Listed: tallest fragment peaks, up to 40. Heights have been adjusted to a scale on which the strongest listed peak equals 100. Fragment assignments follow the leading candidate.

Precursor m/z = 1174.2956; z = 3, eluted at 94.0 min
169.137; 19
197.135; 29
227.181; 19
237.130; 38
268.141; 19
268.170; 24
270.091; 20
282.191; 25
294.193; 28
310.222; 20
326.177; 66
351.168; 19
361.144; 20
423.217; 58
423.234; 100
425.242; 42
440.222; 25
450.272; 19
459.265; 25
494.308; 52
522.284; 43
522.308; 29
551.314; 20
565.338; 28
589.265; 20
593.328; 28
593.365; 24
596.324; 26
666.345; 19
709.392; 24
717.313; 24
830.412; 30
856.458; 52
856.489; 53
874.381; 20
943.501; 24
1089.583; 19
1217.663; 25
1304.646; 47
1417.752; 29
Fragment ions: 423.217 is int. PPVE, 856.489 is y7, 1304.646 is y11, 522.284 is int. PPVEV, 425.242 is int. PVEV, 1417.752 is y12, 593.328 is int. PPVEVA, 596.324 is y5, 459.265 is y4, 1217.663 is y10, 709.392 is y6, 943.501 is b9-H2O, 310.222 is b3-H2O, 1089.583 is y20^2, 227.181 is b2
Proposed peptide: LLTYNGDLALVGLPPVEVAPALSVFDFIHLGNR
Assignment confidence: 0.90
Precursor mass error: -13.6 ppm
Share of listed intensity explained: 39%
Cleavages seen: 9 of 32
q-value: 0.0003

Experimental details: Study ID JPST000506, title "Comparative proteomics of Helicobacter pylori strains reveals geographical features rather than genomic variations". The peptides come from proteins digested with trypsin.